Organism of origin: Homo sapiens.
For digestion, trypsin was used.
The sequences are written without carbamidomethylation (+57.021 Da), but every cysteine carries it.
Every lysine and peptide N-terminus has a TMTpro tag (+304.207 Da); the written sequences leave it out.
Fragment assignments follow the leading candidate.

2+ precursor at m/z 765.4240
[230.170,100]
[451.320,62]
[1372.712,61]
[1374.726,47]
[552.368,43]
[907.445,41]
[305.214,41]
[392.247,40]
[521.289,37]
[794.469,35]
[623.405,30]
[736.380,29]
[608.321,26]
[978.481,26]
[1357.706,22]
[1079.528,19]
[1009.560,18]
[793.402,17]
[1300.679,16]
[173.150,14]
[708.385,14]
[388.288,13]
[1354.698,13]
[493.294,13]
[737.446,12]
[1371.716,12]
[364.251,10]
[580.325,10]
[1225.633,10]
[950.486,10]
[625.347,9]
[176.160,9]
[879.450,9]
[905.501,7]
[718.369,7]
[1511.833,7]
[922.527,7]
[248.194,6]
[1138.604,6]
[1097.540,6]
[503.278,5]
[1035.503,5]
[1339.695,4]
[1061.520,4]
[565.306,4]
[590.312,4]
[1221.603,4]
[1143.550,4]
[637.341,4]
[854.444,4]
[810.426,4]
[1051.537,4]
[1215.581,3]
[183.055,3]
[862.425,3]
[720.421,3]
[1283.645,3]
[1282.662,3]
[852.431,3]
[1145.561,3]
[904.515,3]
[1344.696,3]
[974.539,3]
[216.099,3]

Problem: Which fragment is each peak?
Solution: [(451.32, "y1+ +K"), (552.37, "y2+ +T"), (623.41, "y3+ +A"), (737.45, "y4+ +N"), (794.47, "y5+ +G"), (922.53, "y6+ +Q"), (1009.56, "y7+ +S"), (1138.60, "y8+ +E"), (392.25, "b1+ +S"), (521.29, "b2+ +E"), (608.32, "b3+ +S"), (736.38, "b4+ +Q"), (793.40, "b5+ +G"), (907.45, "b6+ +N"), (978.48, "b7+ +A"), (1079.53, "b8+ +T"), (720.42, "y4-NH3+"), (904.52, "y6-H2O+"), (905.50, "y6-NH3+"), (503.28, "b2-H2O+"), (590.31, "b3-H2O+"), (718.37, "b4-H2O+"), (1061.52, "b8-H2O+"), (364.25, "a1+"), (493.29, "a2+"), (580.33, "a3+"), (708.39, "a4+"), (879.45, "a6+"), (950.49, "a7+"), (1051.54, "a8+"), (216.10, "int(SQ)"), (305.21, "tag ion")]

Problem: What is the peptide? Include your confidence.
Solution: SESQGNATK 0.99